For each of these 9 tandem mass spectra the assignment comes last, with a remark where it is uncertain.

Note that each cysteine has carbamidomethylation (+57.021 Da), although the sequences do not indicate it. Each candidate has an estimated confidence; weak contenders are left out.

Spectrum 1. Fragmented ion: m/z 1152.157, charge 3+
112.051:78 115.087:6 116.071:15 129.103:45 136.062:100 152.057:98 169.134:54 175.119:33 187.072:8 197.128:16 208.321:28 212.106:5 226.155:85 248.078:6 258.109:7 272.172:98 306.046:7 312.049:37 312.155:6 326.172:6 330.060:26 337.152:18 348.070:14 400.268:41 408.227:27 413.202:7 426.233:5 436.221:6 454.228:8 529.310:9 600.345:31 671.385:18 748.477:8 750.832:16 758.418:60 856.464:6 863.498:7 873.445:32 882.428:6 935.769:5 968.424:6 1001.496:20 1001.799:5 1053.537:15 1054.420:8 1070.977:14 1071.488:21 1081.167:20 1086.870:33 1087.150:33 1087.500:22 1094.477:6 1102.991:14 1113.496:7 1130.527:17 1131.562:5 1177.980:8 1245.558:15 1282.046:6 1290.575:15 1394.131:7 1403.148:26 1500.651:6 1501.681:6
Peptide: EGAPVPKPKPT(ph)VDEDSEGS(ph)EDEQDSAAEKPR
Confidence in the match: possible, 55%
Next best: EGAPVPKPKPTVDEDS(ph)EGS(ph)EDEQDSAAEKPR - possible, 40%
Localization is not certain.
Marked peaks, taking the likeliest candidate: 175.119 -> y1 | 187.072 -> b2 | 258.109 -> b3 | 272.172 -> y2 | 337.152 -> b4-H2O | 400.268 -> y3 | 426.233 -> a5 | 436.221 -> b5-H2O | 454.228 -> b5 | 529.310 -> y4 | 600.345 -> y5 | 671.385 -> y6 | 750.832 -> y14-H3PO4(2+) | 758.418 -> y7 | 873.445 -> y8 | 1001.496 -> y9 | 1245.558 -> y11 | 1500.651 -> y14-H3PO4 | 1501.681 -> y27-H3PO4(2+)

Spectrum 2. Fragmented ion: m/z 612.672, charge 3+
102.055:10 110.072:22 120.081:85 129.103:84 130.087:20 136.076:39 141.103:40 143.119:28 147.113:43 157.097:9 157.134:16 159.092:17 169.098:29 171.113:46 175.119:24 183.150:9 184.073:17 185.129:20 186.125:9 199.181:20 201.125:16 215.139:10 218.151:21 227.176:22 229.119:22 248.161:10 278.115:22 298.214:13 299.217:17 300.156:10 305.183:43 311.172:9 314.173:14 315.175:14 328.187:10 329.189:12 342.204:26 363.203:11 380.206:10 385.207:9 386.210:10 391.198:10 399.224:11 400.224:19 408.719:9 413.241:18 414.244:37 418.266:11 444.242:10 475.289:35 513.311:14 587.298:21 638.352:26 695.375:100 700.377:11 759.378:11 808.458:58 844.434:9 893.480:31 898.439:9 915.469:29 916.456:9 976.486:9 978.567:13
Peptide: APSNKFNVGIIGYGLSAK
Confidence in the match: confident, 99%
Formula: C84H134N22O24; Intensity explained: 61%; Backbone bonds with an ion: 12 of 17; Stretches of unproven order: A1-P2, S3-N7
Marked peaks: 120.081 -> imm(F) | 129.103 -> y1-H2O | 130.087 -> y1-NH3 | 136.076 -> imm(Y) | 141.103 -> a2 | 143.119 -> GI-CO internal | 147.113 -> y1 | 157.097 -> VG internal | 169.098 -> b2 | 171.113 -> GI internal | 199.181 -> II-CO internal | 201.125 -> y2-NH3 | 218.151 -> y2 | 227.176 -> II internal | 278.115 -> GYG internal | 305.183 -> y3 | 391.198 -> IGYG internal | 418.266 -> y4 | 475.289 -> y5 | 638.352 -> y6 | 695.375 -> y7 | 759.378 -> b7 | 808.458 -> y8 | 898.439 -> b9-NH3 | 915.469 -> b9 | 978.567 -> y10

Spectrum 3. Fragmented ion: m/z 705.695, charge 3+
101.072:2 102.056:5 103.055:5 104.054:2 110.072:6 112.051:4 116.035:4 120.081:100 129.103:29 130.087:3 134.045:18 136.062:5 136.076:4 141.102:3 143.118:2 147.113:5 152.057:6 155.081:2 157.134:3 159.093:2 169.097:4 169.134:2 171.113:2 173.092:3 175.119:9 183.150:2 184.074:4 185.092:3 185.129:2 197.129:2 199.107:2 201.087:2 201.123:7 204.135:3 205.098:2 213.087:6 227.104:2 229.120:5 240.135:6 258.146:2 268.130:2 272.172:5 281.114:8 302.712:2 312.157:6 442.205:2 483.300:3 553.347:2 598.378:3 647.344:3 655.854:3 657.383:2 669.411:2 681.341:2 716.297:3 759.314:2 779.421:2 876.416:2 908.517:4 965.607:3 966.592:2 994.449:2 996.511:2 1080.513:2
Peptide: ENSPEKAAAAT(ph)PAKAPRPTK
Confidence in the match: unlikely, 35%
Next best: ENS(ph)PEKAAAATPAKAPRPTK - unlikely, 25%
Localization is not certain.
Marked peaks, taking the likeliest candidate: 102.056 -> a1 | 129.103 -> y1-H2O | 130.087 -> y1-NH3 | 147.113 -> y1 | 483.300 -> y9(2+) | 598.378 -> y5 | 669.411 -> y6 | 965.607 -> y9

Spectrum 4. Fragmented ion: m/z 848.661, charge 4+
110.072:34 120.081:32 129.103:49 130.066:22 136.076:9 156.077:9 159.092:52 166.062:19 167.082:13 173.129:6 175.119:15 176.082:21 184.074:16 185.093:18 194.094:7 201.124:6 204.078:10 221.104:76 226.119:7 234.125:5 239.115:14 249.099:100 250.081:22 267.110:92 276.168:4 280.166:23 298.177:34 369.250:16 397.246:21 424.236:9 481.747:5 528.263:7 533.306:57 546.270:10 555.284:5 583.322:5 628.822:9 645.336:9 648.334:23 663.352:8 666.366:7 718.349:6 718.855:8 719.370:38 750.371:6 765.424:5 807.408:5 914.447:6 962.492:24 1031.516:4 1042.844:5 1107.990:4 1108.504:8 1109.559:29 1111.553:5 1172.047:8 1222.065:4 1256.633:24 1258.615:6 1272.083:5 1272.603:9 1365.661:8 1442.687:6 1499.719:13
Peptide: EHPSLVWTVKEDDENLGWFFDKADGSITR
Confidence in the match: confident, 99%
Formula: C153H223N39O49; Intensity explained: 67%; Backbone bonds with an ion: 15 of 28; Stretches of unproven order: E1-H2, P3-V6, W7-V9, E11-L16, G25-I27
Marked peaks: 110.072 -> imm(H) | 120.081 -> imm(F) | 159.092 -> imm(W) | 167.082 -> PS-H2O internal | 173.129 -> SL-CO internal | 175.119 -> y1 | 185.093 -> PS internal | 201.124 -> SL internal | 239.115 -> a2 | 249.099 -> b2-H2O | 267.110 -> b2 | 276.168 -> y2 | 280.166 -> PSL-H2O internal | 298.177 -> PSL internal | 397.246 -> PSLV internal | 424.236 -> y8(2+) | 481.747 -> y9(2+) | 533.306 -> y5 | 546.270 -> b5-H2O | 555.284 -> y10(2+) | 583.322 -> PSLVW internal | 628.822 -> y11(2+) | 645.336 -> b6-H2O | 648.334 -> y6 | 663.352 -> b6 | 719.370 -> y7 | 750.371 -> y13(2+) | 962.492 -> y9 | 1031.516 -> b9-H2O | 1107.990 -> y19(2+) | 1109.559 -> y10 | 1172.047 -> y20(2+) | 1256.633 -> y11 | 1442.687 -> y12 | 1499.719 -> y13

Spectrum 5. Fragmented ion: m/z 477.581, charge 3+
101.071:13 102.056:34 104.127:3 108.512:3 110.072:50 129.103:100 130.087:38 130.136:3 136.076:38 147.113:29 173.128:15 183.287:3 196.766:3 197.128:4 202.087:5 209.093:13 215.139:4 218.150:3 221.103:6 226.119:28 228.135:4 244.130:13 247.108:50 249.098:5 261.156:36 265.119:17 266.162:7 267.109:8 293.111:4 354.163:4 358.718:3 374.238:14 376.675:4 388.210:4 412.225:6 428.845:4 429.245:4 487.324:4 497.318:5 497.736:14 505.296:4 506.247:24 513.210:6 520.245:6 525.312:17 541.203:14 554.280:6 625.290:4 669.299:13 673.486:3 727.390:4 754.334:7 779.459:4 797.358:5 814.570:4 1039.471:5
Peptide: EYEHKQELINK
Confidence in the match: confident, 99%
Formula: C63H99N17O21; Intensity explained: 63%; Backbone bonds with an ion: 6 of 10; Stretches of unproven order: E1-Y2, H4-E7
Marked peaks: 101.071 -> imm(Q) | 102.056 -> a1 | 110.072 -> imm(H) | 129.103 -> y1-H2O | 130.087 -> y1-NH3 | 136.076 -> imm(Y) | 147.113 -> y1 | 228.135 -> IN internal | 244.130 -> y2-NH3 | 249.098 -> EH-H2O internal | 261.156 -> y2 | 265.119 -> a2 | 266.162 -> HK internal | 267.109 -> EH internal | 293.111 -> b2 | 374.238 -> y3 | 487.324 -> y4 | 505.296 -> y8(2+) | 520.245 -> b8-H2O(2+) | 541.203 -> b4-H2O | 669.299 -> b5-H2O | 727.390 -> y6-NH3 | 797.358 -> b6-H2O | 1039.471 -> b8-H2O

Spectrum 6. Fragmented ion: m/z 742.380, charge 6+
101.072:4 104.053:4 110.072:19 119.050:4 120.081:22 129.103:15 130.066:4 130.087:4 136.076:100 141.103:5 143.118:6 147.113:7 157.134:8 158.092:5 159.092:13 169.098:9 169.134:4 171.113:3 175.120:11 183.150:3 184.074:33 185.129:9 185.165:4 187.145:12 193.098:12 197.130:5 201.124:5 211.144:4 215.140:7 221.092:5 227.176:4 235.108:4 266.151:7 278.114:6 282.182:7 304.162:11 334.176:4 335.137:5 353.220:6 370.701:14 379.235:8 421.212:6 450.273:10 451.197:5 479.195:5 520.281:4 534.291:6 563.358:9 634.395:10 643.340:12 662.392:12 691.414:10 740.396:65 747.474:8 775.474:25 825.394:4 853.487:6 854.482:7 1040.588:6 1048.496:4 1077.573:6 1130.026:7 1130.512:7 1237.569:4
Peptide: KISLYGIPPALALAGYNAYTLYNEHWEHWSHLPPLEER
Confidence in the match: probable, 90%
Formula: C210H302N52O56; Intensity explained: 75%; Backbone bonds with an ion: 10 of 37; Stretches of unproven order: K1-G6, P8-L21, N23-W29, S30-H31, P34-E36
Marked peaks: 110.072 -> imm(H) | 136.076 -> imm(Y) | 141.103 -> PA-CO internal | 143.118 -> GI-CO internal | 157.134 -> AL-CO internal | 158.092 -> y1-NH3 | 159.092 -> imm(W) | 169.098 -> PA internal | 171.113 -> GI internal | 175.120 -> y1 | 183.150 -> IP-CO internal | 185.129 -> AL internal | 187.145 -> TL-CO internal | 193.098 -> YG-CO internal | 197.130 -> TL-H2O internal | 201.124 -> IS internal | 211.144 -> IP internal | 215.140 -> TL internal | 221.092 -> YG internal | 235.108 -> AY internal | 266.151 -> PPA internal | 278.114 -> YN internal | 282.182 -> PAL internal | 304.162 -> y2 | 334.176 -> LYG internal | 335.137 -> GYN internal | 353.220 -> PALA internal | 370.701 -> y6(2+) | 379.235 -> b7-H2O(2+) | 421.212 -> SLYG internal | 450.273 -> PPALA internal | 563.358 -> PPALAL internal | 634.395 -> a6 | 643.340 -> y5 | 662.392 -> b6 | 740.396 -> y6 | 747.474 -> a7 | 775.474 -> b7 | 853.487 -> y7 | 1048.496 -> y16(2+) | 1077.573 -> y9 | 1130.026 -> y17(2+)

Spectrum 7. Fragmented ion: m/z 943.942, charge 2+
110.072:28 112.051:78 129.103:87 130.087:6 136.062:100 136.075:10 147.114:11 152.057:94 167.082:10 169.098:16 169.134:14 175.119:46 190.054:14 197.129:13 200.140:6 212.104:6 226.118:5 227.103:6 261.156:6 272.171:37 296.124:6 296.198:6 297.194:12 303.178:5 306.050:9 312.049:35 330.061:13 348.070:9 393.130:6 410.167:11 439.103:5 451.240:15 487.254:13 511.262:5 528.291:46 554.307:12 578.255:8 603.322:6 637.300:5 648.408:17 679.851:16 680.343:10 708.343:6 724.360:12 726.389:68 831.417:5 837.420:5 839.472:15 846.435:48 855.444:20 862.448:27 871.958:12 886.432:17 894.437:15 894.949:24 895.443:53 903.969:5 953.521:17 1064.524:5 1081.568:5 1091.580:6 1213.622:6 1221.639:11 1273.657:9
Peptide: IESTHS(ph)AQNLPTPGAQR
Confidence in the match: confident, 98%
Formula: C75H124N25O30P; Intensity explained: 22%; Backbone bonds with an ion: 7 of 16; Stretches of unproven order: I1-A7, P11-T12, P13-A15
Marked peaks: 110.072 -> imm(H) | 175.119 -> y1 | 226.118 -> PGA internal | 303.178 -> y2 | 511.262 -> y5-NH3 | 528.291 -> y5 | 637.300 -> b6-H3PO4 | 726.389 -> y7 | 839.472 -> y8 | 894.949 -> parent-H3PO4(2+) | 953.521 -> y9 | 1081.568 -> y10 | 1221.639 -> y12-H3PO4

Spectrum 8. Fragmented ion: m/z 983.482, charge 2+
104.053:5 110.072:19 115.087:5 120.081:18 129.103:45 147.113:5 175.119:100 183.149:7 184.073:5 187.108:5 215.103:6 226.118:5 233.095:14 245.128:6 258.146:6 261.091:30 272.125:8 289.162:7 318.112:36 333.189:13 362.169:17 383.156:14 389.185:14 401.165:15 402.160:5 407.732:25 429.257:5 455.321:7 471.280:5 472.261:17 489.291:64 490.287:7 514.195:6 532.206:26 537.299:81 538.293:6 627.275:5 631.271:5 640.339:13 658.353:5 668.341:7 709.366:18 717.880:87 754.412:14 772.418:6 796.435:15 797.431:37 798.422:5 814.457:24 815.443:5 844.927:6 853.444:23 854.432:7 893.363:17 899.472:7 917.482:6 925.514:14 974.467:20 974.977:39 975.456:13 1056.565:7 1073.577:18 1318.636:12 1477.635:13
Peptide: MEGVDVFDMKPLDASRR
Confidence in the match: confident, 99%
Formula: C83H136N24O27S2; Intensity explained: 73%; Backbone bonds with an ion: 8 of 16; Stretches of unproven order: M1-E2, V4-D5, F7-D8, M9-K10, P11-D13, A14-R16
Marked peaks: 104.053 -> imm(M) | 120.081 -> imm(F) | 175.119 -> y1 | 187.108 -> VD-CO internal | 215.103 -> VD internal | 233.095 -> a2 | 261.091 -> b2 | 272.125 -> GVD internal | 318.112 -> b3 | 362.169 -> DVF internal | 401.165 -> EGVD internal | 471.280 -> y4-H2O | 472.261 -> y4-NH3 | 489.291 -> y4 | 514.195 -> b5-H2O | 532.206 -> b5 | 537.299 -> y9(2+) | 631.271 -> b6 | 640.339 -> PLDASR internal | 668.341 -> y11(2+) | 709.366 -> y12-NH3(2+) | 717.880 -> y12(2+) | 796.435 -> y7-H2O | 797.431 -> y7-NH3 | 814.457 -> y7 | 844.927 -> y15-NH3(2+) | 853.444 -> y15(2+) | 893.363 -> b8 | 925.514 -> y8-NH3 | 974.467 -> parent-H2O(2+) | 974.977 -> parent-NH3(2+) | 1056.565 -> y9-NH3 | 1073.577 -> y9 | 1318.636 -> y11-NH3

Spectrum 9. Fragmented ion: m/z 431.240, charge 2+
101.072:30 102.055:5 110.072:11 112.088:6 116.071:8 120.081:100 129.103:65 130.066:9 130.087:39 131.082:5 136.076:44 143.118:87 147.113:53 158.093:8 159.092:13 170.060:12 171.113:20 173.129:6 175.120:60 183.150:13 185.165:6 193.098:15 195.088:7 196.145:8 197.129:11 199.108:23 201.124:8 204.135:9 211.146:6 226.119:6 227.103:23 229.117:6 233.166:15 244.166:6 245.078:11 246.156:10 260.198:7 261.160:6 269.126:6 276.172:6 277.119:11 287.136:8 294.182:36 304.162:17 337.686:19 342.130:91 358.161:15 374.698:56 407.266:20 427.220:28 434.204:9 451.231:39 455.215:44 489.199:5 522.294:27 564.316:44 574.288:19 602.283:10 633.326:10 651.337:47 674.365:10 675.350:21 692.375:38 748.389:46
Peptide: LPEDLFK
Confidence in the match: confident, 99%
Formula: C41H64N8O12; Intensity explained: 49%; Backbone bonds with an ion: 6 of 6; Stretches of unproven order: none
Marked peaks: 102.055 -> imm(E) | 120.081 -> imm(F) | 129.103 -> y1-H2O | 130.087 -> y1-NH3 | 147.113 -> y1 | 183.150 -> a2 | 211.146 -> b2 | 276.172 -> y2-H2O | 294.182 -> y2 | 342.130 -> PED internal | 358.161 -> EDL internal | 374.698 -> y6(2+) | 407.266 -> y3 | 427.220 -> a4 | 455.215 -> b4 | 522.294 -> y4 | 602.283 -> PEDLF internal | 633.326 -> y5-H2O | 651.337 -> y5 | 748.389 -> y6

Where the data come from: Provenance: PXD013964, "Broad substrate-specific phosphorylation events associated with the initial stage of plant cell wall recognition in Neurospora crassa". In terms of species, the sample is from Neurospora crassa. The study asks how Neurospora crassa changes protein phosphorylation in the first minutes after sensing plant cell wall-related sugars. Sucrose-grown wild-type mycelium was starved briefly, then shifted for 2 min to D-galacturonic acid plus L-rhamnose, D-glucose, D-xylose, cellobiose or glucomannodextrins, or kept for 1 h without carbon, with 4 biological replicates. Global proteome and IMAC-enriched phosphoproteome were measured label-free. Peptides were generated by digestion with trypsin. Mass spectrometer: Q Exactive.